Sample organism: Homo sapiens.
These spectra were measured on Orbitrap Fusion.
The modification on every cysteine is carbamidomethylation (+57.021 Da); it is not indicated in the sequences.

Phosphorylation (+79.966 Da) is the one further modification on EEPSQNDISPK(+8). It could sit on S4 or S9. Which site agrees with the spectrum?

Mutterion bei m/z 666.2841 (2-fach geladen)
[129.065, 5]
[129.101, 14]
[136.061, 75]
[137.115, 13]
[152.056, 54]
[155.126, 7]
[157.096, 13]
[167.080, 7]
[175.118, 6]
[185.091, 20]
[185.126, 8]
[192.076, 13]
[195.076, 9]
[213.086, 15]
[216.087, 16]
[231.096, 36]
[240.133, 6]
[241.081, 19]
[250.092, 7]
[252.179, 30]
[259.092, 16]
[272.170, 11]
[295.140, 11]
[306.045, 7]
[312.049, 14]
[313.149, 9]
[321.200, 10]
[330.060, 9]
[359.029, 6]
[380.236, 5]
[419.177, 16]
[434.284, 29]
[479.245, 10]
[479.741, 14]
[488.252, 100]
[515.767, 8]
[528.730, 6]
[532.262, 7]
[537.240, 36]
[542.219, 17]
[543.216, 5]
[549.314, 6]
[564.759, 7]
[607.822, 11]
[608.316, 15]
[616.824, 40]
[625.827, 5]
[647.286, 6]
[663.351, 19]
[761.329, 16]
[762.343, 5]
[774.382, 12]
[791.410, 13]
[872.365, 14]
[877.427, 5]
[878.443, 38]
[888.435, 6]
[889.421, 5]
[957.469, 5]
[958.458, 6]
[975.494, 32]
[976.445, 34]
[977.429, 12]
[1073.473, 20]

ion(s): y(3) at 419.177, y(4) at 532.262 and y(6) at 761.329 | fits: S9 | does not fit: S4. Position of the modification: S9. Written out: EEPSQNDIS(ph)PK(+8).

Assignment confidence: 0.99
Ion assignments: 488.252 y(9)-H3PO4++; 878.443 y(8)-H3PO4; 231.096 a(2); 537.240 y(9)++; 975.494 y(9)-H3PO4; 252.179 y(2); 434.284 y(4)-H3PO4; 185.091 int. PS; 1073.473 y(9); 241.081 b(2)-H2O; 663.351 y(6)-H3PO4; 542.219 int. PSQND; 419.177 y(3); 761.329 y(6); 259.092 b(2); 872.365 y(7)-NH3; 157.096 int. PS-CO; 137.115 y(1)-H2O; 791.410 y(7)-H3PO4; 295.140 int. PSQ-H2O; 321.200 y(3)-H3PO4; 313.149 int. PSQ; 167.080 int. PS-H2O; 155.126 y(1); 532.262 y(4); 647.286 y(5); 528.730 y(9)-NH3++; 549.314 y(5)-H3PO4; 543.216 int. PSQND 13C; 762.343 y(6) 13C